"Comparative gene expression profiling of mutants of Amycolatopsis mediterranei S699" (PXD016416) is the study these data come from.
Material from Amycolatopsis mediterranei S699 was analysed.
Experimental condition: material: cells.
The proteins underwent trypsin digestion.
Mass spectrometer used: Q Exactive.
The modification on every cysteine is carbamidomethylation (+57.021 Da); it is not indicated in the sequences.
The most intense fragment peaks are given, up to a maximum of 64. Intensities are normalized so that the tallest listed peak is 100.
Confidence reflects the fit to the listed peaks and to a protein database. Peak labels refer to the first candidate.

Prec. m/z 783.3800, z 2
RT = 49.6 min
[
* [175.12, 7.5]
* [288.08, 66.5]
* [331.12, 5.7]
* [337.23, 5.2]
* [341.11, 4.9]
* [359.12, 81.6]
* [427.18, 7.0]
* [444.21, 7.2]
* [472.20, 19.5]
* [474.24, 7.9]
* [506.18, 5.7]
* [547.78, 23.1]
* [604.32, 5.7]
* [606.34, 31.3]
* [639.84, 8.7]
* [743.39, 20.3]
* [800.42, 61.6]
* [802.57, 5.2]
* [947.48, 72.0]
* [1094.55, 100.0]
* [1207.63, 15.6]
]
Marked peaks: y1 +R 175.12; y5 606.34; y6 +H 743.39; y7 +G 800.42; y8 +F 947.48; y8^2 474.24; y9 +F 1094.55; y9^2 547.78; y10 +I 1207.63; y10^2 604.32; y11^2 +A 639.84; b3 +DGD 288.08; b4 +A 359.12; b5 +I 472.20; b4-18 341.11; a4 331.12; a5 444.21
Top candidate: DGDAIFFGHGFNIR
Certainty: secure, 99%
Other possibilities: n/a
PTMs: none
Formula: C72H100N20O20
Calculated mass: 1564.7423 Da
Error: +2.0 ppm
Backbone bonds with an ion: 8 of 13
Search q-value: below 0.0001
Source protein: Ketol-acid reductoisomerase (NADP(+)) (ilvC, A0A9R0NT84)
Protein positions: 101-114
Species: Amycolatopsis mediterranei
Neutral mass: 1564.745 Da
Residues the ladder does not order: D1-D3, G10-I13